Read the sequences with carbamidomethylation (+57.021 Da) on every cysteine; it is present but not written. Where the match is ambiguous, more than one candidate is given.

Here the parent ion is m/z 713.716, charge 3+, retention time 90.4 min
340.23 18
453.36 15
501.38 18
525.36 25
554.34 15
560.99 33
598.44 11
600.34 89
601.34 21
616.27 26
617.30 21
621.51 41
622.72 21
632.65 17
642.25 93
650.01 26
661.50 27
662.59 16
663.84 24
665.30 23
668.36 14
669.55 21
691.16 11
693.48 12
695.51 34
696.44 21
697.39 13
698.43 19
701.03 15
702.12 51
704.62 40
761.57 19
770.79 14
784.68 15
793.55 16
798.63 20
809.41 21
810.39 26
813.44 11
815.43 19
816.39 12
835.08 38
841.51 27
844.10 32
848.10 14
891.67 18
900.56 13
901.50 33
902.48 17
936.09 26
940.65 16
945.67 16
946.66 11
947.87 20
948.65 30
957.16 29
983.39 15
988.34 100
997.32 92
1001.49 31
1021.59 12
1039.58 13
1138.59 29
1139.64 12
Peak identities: 600.34 [y(5)], 815.43 [y(7) +TN], 1001.49 [y(9) +GE], 501.38 [y(9)++], 650.01 [y(12)++ +PTV], 793.55 [y(15)++ +DGD], 844.10 [y(16)++ +T], 900.56 [y(17)++ +L], 957.16 [y(18)++ +L], 340.23 [b(3) +IIL], 453.36 [b(4) +L], 554.34 [b(5) +T], 669.55 [b(6) +D], 841.51 [b(8) +GD], 1039.58 [b(10) +PT], 1138.59 [b(11) +V], 598.44 [b(12)++ +G], 940.65 [b(18)++], 997.32 [b(19)++ +I], 560.99 [b(11)-H2O++], 704.62 [b(14)-H2O++], 761.57 [b(15)-H2O++], 816.39 [y(7) iso1], 1139.64 [b(11) iso1]
Top hit: IILLTDGDPTVGETNPRSIQ (prob. 99%)
Modifications: none; Bond coverage: 13 of 19; From protein: Inter-alpha-trypsin inhibitor heavy chain H4 (ITIH4, Q14624); Species: Homo sapiens; Neutral mass: 2138.126 Da; Residues the ladder does not order: G7-D8, P9-T10, T14-N15, P16-S18

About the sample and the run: The specimen is from Homo sapiens. Conditions of this sample: method: Orbitrap Fusion Lumos, chymotrypsin digest, CID. The proteins underwent chymotrypsin digestion. The fragmentation method was CID. Low-resolution MS/MS; allow 0.5 m/z on fragment masses.